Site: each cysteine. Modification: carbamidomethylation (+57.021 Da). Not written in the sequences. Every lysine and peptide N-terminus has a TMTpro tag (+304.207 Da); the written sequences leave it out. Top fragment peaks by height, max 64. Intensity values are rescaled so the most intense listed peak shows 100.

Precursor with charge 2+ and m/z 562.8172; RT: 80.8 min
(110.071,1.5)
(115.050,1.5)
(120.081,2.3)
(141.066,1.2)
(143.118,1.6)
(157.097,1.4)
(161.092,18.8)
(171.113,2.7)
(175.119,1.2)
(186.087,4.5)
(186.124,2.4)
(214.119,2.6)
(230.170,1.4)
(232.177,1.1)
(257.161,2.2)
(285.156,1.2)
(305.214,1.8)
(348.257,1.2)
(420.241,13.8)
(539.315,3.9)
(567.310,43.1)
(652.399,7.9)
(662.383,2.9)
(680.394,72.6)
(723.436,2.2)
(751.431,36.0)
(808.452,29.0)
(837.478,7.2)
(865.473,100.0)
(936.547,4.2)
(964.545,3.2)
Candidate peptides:
- DFLAGGVAA [very high]
Calculated monoisotopic mass: 1123.6198 Da
Bonds covered: 7 of 8
Observed mass: 1123.620 Da
Order not shown by the fragments: none
Marked peaks: y2 161.092, b1 420.241, b2 567.310, b3 680.394, b4 751.431, b5 808.452, b6 865.473, b7 964.545, b3-H2O 662.383, a2 539.315, a3 652.399, a4 723.436, a6 837.478, a7 936.547, int(GG) 115.050, int(VA-CO) 143.118, int(GV) 157.097, int(VA) 171.113, int(AGG) 186.087, int(GGV) 214.119, int(AGGV) 285.156, immonium F 120.081, intact tag 305.214

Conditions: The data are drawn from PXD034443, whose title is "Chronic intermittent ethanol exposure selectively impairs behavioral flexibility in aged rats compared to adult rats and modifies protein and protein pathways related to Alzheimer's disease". The sample was taken from Rattus norvegicus. Recorded for this sample: material: hippocampus; time: aged (70 weeks old at start); tmt mix: ethanol gavage and water gavage rats; fraction: 1. Digestion: trypsin. Recorded on Q Exactive HF.